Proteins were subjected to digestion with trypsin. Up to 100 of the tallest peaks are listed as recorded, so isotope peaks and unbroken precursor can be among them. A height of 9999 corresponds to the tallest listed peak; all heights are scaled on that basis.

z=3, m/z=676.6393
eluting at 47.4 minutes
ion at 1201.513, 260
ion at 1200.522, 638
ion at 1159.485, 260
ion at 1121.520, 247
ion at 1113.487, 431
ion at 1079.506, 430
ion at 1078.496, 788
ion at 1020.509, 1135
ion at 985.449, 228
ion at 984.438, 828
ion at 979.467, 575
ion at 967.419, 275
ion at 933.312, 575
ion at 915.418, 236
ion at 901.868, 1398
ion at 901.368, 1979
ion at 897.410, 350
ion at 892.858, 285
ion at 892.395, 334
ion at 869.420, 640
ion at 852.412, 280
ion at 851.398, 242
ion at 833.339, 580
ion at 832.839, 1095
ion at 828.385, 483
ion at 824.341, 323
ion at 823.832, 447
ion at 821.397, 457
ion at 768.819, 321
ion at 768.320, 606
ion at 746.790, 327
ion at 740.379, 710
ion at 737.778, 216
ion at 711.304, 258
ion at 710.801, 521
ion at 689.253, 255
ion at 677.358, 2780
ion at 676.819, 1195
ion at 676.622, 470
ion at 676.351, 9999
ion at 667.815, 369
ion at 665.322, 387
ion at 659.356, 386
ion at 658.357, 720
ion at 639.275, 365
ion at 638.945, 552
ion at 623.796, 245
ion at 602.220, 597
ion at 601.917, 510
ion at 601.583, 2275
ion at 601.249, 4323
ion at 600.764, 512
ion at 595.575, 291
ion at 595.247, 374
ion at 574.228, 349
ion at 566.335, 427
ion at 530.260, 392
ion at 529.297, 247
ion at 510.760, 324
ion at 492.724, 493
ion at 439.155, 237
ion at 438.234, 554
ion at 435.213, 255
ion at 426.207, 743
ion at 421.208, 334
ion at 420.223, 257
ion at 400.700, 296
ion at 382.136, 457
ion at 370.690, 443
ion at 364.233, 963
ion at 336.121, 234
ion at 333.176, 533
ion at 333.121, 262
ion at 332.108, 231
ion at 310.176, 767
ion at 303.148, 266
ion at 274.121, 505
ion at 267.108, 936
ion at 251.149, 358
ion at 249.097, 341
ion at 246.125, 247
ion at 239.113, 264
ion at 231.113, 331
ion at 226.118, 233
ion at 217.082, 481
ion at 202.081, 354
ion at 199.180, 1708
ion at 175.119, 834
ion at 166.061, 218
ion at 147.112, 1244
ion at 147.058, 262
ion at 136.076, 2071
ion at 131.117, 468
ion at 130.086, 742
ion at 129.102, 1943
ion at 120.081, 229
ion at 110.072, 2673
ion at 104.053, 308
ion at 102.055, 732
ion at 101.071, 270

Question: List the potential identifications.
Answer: IIHEDGYSEDEC[Propionamide]KQYK
Estimated confidence: 0.90
Competing matches: none close

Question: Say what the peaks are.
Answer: 601.249 y_14³⁺, 110.072 Imm-H, 601.583 y_14³⁺ 13C, 136.076 Imm-Y, 901.368 y_14²⁺, 129.102 y_1-H2O, 199.180 a_2, 901.868 y_14²⁺ 13C, 147.112 y_1, 832.839 y_13²⁺, 364.233 b_3, 267.108 internal HE, 984.438 y_7, 310.176 y_2, 426.207 y_6-H2O²⁺, 130.086 y_1-NH3, 102.055 Imm-E, 740.379 y_5, 869.420 y_6, 1200.522 y_9, 768.320 y_12²⁺, 833.339 y_13²⁺ 13C, 438.234 y_3, 638.945 y_15³⁺, 710.801 y_11²⁺, 600.764 y_9²⁺, 601.917 y_14³⁺ 13C2, 492.724 y_7²⁺, 828.385 b_7, 217.082 internal SE, 382.136 internal HED, 823.832 y_13-H2O²⁺, 370.690 y_5²⁺, 1113.487 y_8, 566.335 y_4, 665.322 b_6, 639.275 y_15³⁺ 13C, 251.149 internal IH, 897.410 b_8-H2O, 249.097 internal HE-H2O, 421.208 y_3-NH3, 824.341 y_13-H2O²⁺ 13C, 768.819 y_12²⁺ 13C, 892.858 y_14-NH3²⁺, 967.419 y_7-NH3, 101.071 Imm-Q, 303.148 internal C[Propionamide]K, 239.113 internal HE-CO, 1159.485 b_10, 711.304 y_11²⁺ 13C, 420.223 y_3-H2O, 435.213 y_6²⁺, 851.398 y_6-H2O, 439.155 internal HEDG, 915.418 b_8, 336.121 internal DGY, 332.108 internal SED, 985.449 y_7 13C